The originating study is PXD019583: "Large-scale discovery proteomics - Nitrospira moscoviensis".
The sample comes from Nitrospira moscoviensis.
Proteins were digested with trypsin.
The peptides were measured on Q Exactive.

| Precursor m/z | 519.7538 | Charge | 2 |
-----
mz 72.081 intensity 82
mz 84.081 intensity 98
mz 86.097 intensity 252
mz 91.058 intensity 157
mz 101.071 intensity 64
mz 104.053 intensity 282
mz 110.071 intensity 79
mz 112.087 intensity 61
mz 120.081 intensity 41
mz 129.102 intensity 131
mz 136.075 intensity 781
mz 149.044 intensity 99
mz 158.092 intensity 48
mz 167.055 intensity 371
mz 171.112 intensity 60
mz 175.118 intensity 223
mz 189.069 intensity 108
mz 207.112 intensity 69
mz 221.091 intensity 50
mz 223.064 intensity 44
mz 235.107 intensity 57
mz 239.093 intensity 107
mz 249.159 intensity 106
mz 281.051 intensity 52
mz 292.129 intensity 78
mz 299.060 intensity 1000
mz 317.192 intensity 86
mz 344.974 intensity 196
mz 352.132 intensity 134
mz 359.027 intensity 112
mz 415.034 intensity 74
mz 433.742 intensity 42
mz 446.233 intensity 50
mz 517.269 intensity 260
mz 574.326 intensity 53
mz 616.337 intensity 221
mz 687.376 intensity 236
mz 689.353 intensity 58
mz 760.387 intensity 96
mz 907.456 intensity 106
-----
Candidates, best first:
#1 MGYAVAEAAR: 99%
Molecular formula: C44H71N13O14S
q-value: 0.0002
From protein: Coenzyme A biosynthesis bifunctional protein CoaBC (coaBC, A0A0K2GCB7)
Position in protein: 222-231
Observed mass: 1037.493 Da
Fragment assignments: [(175.118, "y1"), (317.192, "y3"), (446.233, "y4"), (517.269, "y5"), (616.337, "y6"), (687.376, "y7"), (907.456, "y9"), (189.069, "b2"), (352.132, "b3"), (158.092, "y1-NH3"), (171.112, "int. AV"), (207.112, "int. YA-CO"), (221.091, "int. GY"), (235.107, "int. YA"), (292.129, "int. GYA"), (72.081, "imm V"), (104.053, "imm M"), (112.087, "imm R-NH3"), (136.075, "imm Y")]